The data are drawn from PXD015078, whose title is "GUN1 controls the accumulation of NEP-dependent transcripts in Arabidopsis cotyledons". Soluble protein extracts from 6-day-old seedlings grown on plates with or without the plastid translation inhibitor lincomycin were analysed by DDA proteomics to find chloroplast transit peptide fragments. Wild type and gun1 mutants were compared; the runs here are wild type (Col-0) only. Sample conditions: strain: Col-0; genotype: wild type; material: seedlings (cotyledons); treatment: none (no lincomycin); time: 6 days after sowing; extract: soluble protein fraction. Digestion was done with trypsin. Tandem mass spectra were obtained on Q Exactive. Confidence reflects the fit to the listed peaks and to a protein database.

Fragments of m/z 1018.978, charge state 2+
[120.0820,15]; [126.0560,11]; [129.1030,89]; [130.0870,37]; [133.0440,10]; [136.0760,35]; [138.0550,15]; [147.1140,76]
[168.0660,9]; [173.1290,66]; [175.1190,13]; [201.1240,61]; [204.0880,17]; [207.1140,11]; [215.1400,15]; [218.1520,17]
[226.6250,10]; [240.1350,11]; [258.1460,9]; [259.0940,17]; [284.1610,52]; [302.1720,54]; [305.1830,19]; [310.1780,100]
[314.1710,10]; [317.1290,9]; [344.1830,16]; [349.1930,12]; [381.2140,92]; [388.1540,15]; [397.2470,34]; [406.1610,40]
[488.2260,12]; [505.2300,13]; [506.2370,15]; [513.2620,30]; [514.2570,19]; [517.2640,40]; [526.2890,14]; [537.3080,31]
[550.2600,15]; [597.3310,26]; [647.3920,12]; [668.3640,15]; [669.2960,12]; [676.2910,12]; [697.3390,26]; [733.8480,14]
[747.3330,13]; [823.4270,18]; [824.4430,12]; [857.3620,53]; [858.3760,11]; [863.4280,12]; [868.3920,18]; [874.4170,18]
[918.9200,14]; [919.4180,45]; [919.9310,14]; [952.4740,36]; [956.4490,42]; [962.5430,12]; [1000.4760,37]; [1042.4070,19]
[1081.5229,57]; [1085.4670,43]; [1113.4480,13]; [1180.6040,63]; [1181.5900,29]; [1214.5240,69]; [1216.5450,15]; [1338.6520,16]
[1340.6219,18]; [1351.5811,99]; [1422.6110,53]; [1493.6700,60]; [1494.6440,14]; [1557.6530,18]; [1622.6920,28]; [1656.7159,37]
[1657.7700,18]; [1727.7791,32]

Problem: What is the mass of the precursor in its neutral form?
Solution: 2035.941 Da = 2 × (m/z − 1.00728).

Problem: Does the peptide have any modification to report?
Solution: Yes. Mods: carbamidomethylation on C12 and carbamidomethylation on C13.

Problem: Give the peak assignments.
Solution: {"147.1140": "y(1) +K", "310.1780": "y(2) +Y", "381.2140": "y(3) +A", "537.3080": "y(5) +GV", "697.3390": "y(6) +C(+57.02)", "857.3620": "y(7) +C(+57.02)", "956.4490": "y(8) +V", "1085.4670": "y(9) +E", "1214.5240": "y(10) +E", "1351.5811": "y(11) +H", "676.2910": "y(11)++", "1422.6110": "y(12) +A", "1493.6700": "y(13) +A", "747.3330": "y(13)++", "1622.6920": "y(14) +E", "868.3920": "y(15)++ +L", "918.9200": "y(16)++ +T", "201.1240": "b(2) +TV", "302.1720": "b(3) +T", "823.4270": "b(8)", "952.4740": "b(9) +E", "1081.5229": "b(10) +E", "1180.6040": "b(11) +V", "1340.6219": "b(12) +C(+57.02)", "1557.6530": "b(14) +C(+57.02)G", "1656.7159": "b(15) +V", "1727.7791": "b(16) +A", "129.1030": "y(1)-H2O", "130.0870": "y(1)-NH3", "284.1610": "b(3)-H2O", "397.2470": "b(4)-H2O", "526.2890": "b(5)-H2O", "597.3310": "b(6)-H2O", "668.3640": "b(7)-H2O", "173.1290": "a(2)", "215.1400": "internal TL", "259.0940": "internal EE", "314.1710": "internal LEA", "317.1290": "internal C(+57.02)GV", "344.1830": "internal TLE", "133.0440": "imm C(cam)", "136.0760": "imm Y"}

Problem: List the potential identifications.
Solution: TVTLEAAHEEVC(+57.02)C(+57.02)GVAYK
Certainty: almost certain
Other possibilities: none found

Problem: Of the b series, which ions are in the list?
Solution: b2, b3, b8, b9, b10, b11, b12, b14, b15 and b16.

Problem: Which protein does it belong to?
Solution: Gamma-glutamylcyclotransferase 2-3 (GGCT2;3, Q84QC1), residues 51 to 68; it is shared, with other genes numbering 2.

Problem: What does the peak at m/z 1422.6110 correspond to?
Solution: m/z 1422.6110 is identified as y(12), representing the last 12 residues (AHEEVCCGVAYK), charge 1+.